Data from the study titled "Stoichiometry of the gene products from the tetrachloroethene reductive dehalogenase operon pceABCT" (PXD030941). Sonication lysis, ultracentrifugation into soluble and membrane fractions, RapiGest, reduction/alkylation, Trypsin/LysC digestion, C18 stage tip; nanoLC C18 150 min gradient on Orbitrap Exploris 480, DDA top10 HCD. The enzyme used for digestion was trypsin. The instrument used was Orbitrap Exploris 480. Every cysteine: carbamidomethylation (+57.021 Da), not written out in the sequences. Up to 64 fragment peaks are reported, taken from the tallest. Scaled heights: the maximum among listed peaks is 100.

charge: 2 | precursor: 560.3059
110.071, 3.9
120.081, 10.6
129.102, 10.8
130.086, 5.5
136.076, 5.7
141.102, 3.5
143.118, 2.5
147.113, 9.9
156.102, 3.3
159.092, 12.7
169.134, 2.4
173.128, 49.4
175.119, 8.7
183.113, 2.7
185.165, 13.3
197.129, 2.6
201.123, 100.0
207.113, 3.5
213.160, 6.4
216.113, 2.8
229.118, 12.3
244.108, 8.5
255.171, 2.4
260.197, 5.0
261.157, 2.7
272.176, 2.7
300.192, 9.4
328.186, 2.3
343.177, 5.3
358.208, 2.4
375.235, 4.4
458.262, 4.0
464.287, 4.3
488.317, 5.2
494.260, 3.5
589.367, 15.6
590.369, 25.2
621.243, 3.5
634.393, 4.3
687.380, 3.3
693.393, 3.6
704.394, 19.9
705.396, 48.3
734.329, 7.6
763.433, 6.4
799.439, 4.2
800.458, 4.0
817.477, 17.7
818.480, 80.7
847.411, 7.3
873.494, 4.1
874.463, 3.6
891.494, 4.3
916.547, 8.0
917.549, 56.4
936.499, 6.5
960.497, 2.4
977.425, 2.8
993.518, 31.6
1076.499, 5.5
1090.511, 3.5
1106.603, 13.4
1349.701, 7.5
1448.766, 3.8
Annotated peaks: 147.11 y1, 260.20 y2, 464.29 y4, 634.39 y6, 763.43 y7, 891.49 y8, 229.12 b2, 129.10 y1-H2O, 130.09 y1-NH3, 300.19 y3-NH3, 874.46 y8-NH3, 201.12 a2, 120.08 imm F
Candidate: DLQEAVFGLK (prob. 95%)
Formula: C51H82N12O16
Theoretical neutral mass: 1118.5972 Da
Intensity explained: 25%
Backbone bonds with an ion: 6 of 9
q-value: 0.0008